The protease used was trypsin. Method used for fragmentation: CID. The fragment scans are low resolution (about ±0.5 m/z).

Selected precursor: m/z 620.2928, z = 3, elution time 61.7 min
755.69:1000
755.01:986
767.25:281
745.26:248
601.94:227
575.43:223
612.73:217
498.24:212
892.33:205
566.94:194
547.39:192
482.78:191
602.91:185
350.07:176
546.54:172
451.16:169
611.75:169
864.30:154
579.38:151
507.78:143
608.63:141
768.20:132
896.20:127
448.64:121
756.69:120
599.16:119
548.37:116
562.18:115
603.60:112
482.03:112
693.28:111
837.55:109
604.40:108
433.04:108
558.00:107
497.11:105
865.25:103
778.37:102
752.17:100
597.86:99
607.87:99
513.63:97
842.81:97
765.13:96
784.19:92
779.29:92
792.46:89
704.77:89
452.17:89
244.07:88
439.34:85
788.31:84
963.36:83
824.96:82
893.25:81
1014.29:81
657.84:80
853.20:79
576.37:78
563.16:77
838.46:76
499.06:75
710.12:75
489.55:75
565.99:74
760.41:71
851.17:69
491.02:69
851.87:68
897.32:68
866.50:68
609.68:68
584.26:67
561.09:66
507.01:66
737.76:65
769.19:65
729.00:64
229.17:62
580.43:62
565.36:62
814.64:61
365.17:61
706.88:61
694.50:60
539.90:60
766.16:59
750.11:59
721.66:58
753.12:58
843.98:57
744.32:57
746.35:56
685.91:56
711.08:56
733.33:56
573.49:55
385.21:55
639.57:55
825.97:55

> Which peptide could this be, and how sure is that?
SAENSLYVVEGMQFER (secure, 99%)

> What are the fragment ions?
y3-H2O or b8^2 (433.04), y3 (451.16), y8^2 (498.24), y4-NH3 (562.18), b11^2 (575.43), y4 (579.38), y4 isotope (580.43), b6-H2O (584.26), y11^2 (685.91), b13^2 (704.77), y5 (710.12), b7 (765.13), b7 isotope (766.16), y6 (767.25), y6 isotope (768.20), b14^2 (778.37), b15^2 (842.81), b8 (864.30), b8 isotope (865.25), y7 (896.20), y7 isotope (897.32), b9 (963.36)

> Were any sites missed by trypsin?
No missed sites.

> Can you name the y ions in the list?
y3, y4, y5, y6, y7, y8 and y11.

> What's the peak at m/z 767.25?
m/z 767.25 corresponds to y6, i.e. the last 6 residues (GMQFER), charge 1+.

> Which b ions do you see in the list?
b7, b8, b9, b11, b13, b14 and b15.